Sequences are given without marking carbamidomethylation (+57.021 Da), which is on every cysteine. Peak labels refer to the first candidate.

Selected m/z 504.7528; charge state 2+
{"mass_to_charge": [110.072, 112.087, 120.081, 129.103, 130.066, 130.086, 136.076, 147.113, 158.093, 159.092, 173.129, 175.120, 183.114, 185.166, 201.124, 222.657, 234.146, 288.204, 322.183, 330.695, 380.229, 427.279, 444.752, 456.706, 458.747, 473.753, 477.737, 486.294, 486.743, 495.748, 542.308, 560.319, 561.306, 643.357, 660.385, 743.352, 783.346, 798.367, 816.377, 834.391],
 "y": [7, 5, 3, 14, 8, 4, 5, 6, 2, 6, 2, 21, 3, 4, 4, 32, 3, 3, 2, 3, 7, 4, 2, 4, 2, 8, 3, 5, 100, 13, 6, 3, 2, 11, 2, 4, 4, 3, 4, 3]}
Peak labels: 175.120 = y1 +R; 288.204 = y2 +L; 560.319 = y5 +ANS; 834.391 = b7; 158.093 = y1-NH3; 542.308 = y5-H2O; 643.357 = y6-CH4SO; 816.377 = b7-H2O; 495.748 = precursor-H2O^2; 112.087 = immonium R-NH3
Top candidate: (+42.01)-MKM(+15.99)ANSLR (45%); (+42.01)-M(+15.99)KMANSLR (45%)
Source protein: Electron transfer flavoprotein regulatory factor 1 (ETFRF1, Q6IPR1); Residues: 1-8; Taxon: Homo sapiens; Observed mass: 1007.491 Da

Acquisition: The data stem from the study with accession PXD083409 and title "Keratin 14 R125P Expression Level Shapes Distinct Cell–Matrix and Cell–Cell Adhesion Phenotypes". The origin of the sample is Homo sapiens. Experimental condition: material: integrin adhesion complexes from keratinocytes; time: 72 h culture; extract: DTBP-crosslinked integrin adhesion complex isolation, in-gel trypsin digestion. Protease: trypsin. MS instrument: Q Exactive HF.